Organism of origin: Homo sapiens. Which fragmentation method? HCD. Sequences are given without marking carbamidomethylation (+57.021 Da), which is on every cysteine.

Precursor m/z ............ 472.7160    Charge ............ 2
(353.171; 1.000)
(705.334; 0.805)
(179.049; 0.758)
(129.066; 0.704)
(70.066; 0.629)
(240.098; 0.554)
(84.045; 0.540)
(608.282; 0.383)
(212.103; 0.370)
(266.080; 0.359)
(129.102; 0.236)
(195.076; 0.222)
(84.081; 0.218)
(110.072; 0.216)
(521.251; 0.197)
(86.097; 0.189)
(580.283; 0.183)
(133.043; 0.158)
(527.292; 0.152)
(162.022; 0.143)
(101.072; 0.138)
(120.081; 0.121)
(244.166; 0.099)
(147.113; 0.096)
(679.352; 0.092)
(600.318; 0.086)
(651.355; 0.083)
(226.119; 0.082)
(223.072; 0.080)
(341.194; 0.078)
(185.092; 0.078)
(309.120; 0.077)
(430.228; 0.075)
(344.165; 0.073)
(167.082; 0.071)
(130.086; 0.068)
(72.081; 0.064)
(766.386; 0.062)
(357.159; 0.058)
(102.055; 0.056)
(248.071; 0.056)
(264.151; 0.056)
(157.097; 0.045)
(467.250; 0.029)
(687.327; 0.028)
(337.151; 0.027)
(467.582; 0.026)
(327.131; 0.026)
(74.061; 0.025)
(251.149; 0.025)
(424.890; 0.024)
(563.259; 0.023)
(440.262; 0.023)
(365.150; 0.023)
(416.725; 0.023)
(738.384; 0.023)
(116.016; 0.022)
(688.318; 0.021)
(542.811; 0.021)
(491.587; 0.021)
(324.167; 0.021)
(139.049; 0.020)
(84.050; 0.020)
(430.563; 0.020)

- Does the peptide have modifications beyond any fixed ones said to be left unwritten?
  Yes, the following: cyclisation to pyroglutamate on the N-terminus.

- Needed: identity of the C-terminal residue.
  That is cysteine (C).

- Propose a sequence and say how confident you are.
  [Gln->pyro-Glu]-QQPSRVSC
Conf.: 0.99
Other candidates: none close

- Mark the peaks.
  70.066: P immonium, 72.081: V immonium, 84.045: a1, 101.072: Q immonium, 133.043: C(cam) immonium, 157.097: int PS-CO, 167.082: int PS-H2O, 179.049: y1, 185.092: int PS, 212.103: a2, 223.072: b2-NH3, 226.119: int QP, 240.098: b2, 248.071: y2-H2O, 266.080: y2, 337.151: b3, 341.194: int PSR, 344.165: y6-H2O(2+), 353.171: y6(2+), 365.150: y3, 440.262: int PSRV, 521.251: y4, 527.292: int PSRVS, 563.259: b5-NH3, 580.283: b5, 608.282: y5, 651.355: a6, 679.352: b6, 687.327: y6-H2O, 705.334: y6, 738.384: a7, 766.386: b7